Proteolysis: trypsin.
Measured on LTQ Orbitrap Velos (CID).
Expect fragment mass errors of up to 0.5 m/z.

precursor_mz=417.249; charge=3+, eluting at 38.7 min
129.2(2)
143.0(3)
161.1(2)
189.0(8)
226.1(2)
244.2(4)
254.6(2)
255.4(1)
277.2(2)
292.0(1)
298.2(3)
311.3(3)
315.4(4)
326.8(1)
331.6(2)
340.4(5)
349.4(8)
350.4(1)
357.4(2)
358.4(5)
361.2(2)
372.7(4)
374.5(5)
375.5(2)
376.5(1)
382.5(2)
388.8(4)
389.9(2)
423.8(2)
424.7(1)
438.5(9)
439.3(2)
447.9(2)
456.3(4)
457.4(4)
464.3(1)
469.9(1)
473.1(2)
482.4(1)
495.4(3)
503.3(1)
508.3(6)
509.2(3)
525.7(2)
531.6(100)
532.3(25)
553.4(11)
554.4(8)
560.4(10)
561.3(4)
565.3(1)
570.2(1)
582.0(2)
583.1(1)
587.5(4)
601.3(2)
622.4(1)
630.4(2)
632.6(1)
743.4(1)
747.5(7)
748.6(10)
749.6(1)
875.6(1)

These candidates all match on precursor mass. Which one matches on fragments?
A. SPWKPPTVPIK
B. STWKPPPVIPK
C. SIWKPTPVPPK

Candidate B. How many b and y ions match? 6 for A, 15 for B and 4 for C.

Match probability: 99%
Identified fragments: y9^2 (531.6); y5 (553.4); y8^2 or b8-18^2 (438.5); b2 (189.0); b6^2 (349.4); y7 (747.5); y4 (456.3); y2 (244.2); a2 (161.1); y2-18 (226.1); y10^2 (582.0); y1-18 (129.2); y3 (357.4)